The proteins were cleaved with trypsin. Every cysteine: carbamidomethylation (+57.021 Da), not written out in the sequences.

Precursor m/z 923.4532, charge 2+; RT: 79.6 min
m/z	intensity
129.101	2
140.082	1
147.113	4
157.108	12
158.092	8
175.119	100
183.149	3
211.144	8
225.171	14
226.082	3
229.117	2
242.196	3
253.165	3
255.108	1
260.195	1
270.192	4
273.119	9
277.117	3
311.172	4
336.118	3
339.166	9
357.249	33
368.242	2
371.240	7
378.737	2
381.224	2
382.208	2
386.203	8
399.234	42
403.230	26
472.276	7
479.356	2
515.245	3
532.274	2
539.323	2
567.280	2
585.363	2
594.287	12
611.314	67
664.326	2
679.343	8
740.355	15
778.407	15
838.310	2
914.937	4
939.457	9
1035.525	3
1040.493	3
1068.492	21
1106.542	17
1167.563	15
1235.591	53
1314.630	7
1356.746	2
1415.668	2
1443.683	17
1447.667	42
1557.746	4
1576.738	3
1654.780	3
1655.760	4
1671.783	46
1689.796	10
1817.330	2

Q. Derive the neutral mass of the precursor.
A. With 1.00728 as the proton mass, (m/z − 1.00728) × 2 = 1844.892 Da.

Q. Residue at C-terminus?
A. Arginine, written R.

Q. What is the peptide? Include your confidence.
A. RIEPDEAQEVFELDR (confidence 99%)

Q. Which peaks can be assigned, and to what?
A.
y1-H2O+: 157.108
y1-NH3+: 158.092
y1+: 175.119
int EV: 229.117
a2+: 242.196
b2-NH3+: 253.165
b2+: 270.192
y2-NH3+: 273.119
int FE: 277.117
a3+: 371.240
b3-H2O+: 381.224
b3-NH3+: 382.208
y3-NH3+: 386.203
b3+: 399.234
y3+: 403.230
y4-NH3+: 515.245
y4+: 532.274
b5-NH3+: 594.287
b5+: 611.314
y5+: 679.343
b6+: 740.355
y6+: 778.407
precursor-NH3++: 914.937
b8+: 939.457
a9+: 1040.493
b9+: 1068.492
y9+: 1106.542
b10+: 1167.563
y10+: 1235.591
b11+: 1314.630
b12+: 1443.683
y12+: 1447.667
b14+: 1671.783
y14+: 1689.796

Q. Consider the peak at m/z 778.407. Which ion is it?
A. Ion: y6+. m/z: 778.407. Corresponds to the last 6 residues (VFELDR), charge 1+.

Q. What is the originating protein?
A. Fumarate reductase iron-sulfur subunit (HK440_01860, A0AAE7AMT6, Helicobacter pylori), residues 139 to 153; it is shared, with other genes numbering 9.

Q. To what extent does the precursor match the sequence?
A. Against the calculated m/z of 923.4525, the error is +0.8 ppm.